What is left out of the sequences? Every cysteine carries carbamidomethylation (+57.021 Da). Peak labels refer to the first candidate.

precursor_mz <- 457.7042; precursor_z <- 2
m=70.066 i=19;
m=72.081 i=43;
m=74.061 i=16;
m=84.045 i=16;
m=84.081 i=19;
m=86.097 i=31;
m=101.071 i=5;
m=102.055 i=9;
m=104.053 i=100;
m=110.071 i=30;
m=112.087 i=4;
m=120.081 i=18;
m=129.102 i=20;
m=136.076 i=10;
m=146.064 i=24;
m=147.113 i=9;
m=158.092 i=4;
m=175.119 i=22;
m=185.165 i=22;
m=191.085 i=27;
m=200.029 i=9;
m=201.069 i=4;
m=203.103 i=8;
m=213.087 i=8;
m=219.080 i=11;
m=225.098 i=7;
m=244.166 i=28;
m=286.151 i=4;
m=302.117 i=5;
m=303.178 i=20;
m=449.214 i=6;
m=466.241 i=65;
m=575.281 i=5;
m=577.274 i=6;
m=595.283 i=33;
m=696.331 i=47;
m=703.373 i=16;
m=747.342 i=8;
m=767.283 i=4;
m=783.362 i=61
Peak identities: 175.119 -> y1; 303.178 -> y3; 466.241 -> y4; 595.283 -> y5; 696.331 -> y6; 783.362 -> y7; 219.080 -> b2; 158.092 -> y1-17; 286.151 -> y3-17; 449.214 -> y4-17; 577.274 -> y5-18; 201.069 -> b2-18; 302.117 -> b3-18; 191.085 -> a2; 74.061 -> Imm-T; 84.045 -> Imm-E-18; 102.055 -> Imm-E; 104.053 -> Imm-M; 112.087 -> Imm-R-17; 136.076 -> Imm-Y
Possible identities: {"MSTEYGAR": 0.99}
PTMs: none | Calculated mass: 913.3964 Da | Error: -2.8 ppm | Matched intensity: 58% | Bond coverage: 6 of 7 | Protein match: Putative vesicle-associated membrane protein (Vamp) (G4VKP4) | Position in protein: 314-321 | Species: Schistosoma mansoni | Order not fixed by the main ion series: G6-A7

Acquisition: Material from Schistosoma mansoni was analysed. The sample: material: esophageal fragment; time: adult, 45 days after mouse infection. Proteolysis: trypsin.